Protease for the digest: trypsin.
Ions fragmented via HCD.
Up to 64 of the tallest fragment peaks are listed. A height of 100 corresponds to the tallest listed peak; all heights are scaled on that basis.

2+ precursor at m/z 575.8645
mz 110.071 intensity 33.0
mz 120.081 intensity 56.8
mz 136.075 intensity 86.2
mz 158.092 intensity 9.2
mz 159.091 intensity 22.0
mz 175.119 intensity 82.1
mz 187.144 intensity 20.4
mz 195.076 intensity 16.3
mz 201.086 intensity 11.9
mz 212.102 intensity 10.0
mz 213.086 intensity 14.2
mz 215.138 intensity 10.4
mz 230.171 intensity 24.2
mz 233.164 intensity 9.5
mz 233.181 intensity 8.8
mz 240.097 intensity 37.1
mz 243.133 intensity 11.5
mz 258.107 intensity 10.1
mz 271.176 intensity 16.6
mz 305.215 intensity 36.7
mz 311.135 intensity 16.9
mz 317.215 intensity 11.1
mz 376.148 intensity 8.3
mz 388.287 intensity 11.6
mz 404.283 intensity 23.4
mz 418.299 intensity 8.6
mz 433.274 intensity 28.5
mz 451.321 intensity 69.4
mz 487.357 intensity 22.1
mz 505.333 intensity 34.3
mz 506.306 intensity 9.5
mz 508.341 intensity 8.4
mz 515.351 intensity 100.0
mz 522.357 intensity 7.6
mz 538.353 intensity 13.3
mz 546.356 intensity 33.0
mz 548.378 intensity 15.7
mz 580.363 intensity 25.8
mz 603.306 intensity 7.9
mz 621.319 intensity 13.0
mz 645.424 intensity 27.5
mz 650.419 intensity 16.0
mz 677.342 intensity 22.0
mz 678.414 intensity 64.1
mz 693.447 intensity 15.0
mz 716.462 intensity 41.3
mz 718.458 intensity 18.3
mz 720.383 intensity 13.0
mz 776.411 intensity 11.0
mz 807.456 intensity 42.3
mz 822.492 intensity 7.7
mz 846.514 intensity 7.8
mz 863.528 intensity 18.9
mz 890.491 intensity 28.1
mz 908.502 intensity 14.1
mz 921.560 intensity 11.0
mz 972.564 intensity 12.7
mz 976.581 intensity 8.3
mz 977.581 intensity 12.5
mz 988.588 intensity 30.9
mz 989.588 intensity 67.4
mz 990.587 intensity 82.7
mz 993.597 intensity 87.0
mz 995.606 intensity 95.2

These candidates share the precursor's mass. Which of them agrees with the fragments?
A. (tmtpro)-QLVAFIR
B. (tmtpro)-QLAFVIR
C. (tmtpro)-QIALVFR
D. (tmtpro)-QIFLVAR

Candidate A: (tmtpro)-QLVAFIR. Matched b and y fragment ions: 8 for A, 5 for B, 4 for C and 4 for D.

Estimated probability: 0.99
Explained peaks: 175.12 y1, 120.08 F immonium, 716.46 b4, 305.22 tag ion, 546.36 b2, 433.27 b1, 645.42 b3, 863.53 b5, 718.46 y6, 271.18 y2-NH3, 506.31 y4, 158.09 y1-NH3